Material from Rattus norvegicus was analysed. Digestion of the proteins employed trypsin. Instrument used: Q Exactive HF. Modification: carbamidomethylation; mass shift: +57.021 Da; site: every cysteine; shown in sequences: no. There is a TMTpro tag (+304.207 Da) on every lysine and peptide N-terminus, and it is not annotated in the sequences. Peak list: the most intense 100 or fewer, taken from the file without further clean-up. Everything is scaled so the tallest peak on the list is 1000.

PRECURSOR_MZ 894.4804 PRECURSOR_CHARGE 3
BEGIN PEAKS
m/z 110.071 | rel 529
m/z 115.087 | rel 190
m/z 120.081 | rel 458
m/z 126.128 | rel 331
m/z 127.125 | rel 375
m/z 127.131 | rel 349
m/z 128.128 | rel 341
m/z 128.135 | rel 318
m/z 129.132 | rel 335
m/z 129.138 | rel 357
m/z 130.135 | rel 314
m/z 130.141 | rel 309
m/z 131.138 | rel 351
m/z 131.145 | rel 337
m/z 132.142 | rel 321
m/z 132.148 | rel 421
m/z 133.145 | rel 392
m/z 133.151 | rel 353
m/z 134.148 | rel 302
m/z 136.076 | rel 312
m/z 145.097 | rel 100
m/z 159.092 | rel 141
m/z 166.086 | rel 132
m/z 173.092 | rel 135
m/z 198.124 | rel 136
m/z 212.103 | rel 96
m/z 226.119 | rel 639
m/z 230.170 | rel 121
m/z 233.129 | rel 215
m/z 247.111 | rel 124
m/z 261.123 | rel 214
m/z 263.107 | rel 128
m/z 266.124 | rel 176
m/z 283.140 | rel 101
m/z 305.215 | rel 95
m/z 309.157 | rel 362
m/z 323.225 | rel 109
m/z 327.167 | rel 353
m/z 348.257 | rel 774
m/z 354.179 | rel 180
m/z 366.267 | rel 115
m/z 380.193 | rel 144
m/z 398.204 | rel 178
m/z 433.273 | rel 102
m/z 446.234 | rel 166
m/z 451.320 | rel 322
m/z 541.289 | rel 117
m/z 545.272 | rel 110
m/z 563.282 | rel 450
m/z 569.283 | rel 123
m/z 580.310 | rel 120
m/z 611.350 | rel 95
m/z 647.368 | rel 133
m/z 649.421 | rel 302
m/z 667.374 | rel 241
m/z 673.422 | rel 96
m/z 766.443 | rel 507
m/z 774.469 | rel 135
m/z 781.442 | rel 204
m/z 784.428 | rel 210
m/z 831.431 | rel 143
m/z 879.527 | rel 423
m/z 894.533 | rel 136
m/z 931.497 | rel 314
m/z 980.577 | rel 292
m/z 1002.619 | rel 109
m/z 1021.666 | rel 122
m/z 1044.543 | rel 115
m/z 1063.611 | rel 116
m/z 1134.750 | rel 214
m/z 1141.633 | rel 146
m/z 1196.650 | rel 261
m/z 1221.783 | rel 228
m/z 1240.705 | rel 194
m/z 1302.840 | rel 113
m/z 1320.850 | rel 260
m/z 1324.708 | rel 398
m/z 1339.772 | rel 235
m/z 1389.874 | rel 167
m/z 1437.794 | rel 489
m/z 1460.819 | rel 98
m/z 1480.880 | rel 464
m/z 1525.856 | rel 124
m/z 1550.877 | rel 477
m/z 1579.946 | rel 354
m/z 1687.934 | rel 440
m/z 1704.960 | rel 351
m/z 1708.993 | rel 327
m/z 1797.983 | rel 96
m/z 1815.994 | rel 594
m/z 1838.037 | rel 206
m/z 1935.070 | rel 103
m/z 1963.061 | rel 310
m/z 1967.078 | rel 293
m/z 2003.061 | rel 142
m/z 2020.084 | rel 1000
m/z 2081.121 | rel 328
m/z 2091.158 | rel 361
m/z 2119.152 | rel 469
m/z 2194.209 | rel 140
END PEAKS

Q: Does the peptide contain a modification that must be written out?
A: Nope.

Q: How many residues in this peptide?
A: Residue count: 21.

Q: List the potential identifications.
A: {"QSFVLTTDQIIHQFGVPQTAF": "99%"}

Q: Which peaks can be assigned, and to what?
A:
- 110.071: imm H
- 120.081: imm F
- 126.128: reporter ion
- 127.125: reporter ion
- 127.131: reporter ion
- 128.128: reporter ion
- 128.135: reporter ion
- 129.132: reporter ion
- 129.138: reporter ion
- 130.135: reporter ion
- 130.141: reporter ion
- 131.138: reporter ion
- 131.145: reporter ion
- 132.142: reporter ion
- 132.148: reporter ion
- 133.145: reporter ion
- 133.151: reporter ion
- 134.148: reporter ion
- 166.086: y1
- 305.215: cleaved tag
- 309.157: int. PQT-H2O
- 327.167: int. PQT
- 398.204: int. PQTA
- 433.273: b1
- 545.272: y5-H2O
- 563.282: y5
- 667.374: b3
- 766.443: b4
- 879.527: b5
- 980.577: b6
- 1063.611: b7-H2O
- 1196.650: b8
- 1324.708: b9
- 1437.794: b10
- 1550.877: b11
- 1687.934: b12
- 1797.983: b13-H2O
- 1815.994: b13
- 1935.070: a14
- 1963.061: b14
- 2003.061: b15-NH3
- 2020.084: b15
- 2091.158: a16
- 2119.152: b16

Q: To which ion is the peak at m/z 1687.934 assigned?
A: m/z 1687.934: b12, the first 12 residues (QSFVLTTDQIIH), charge 1+.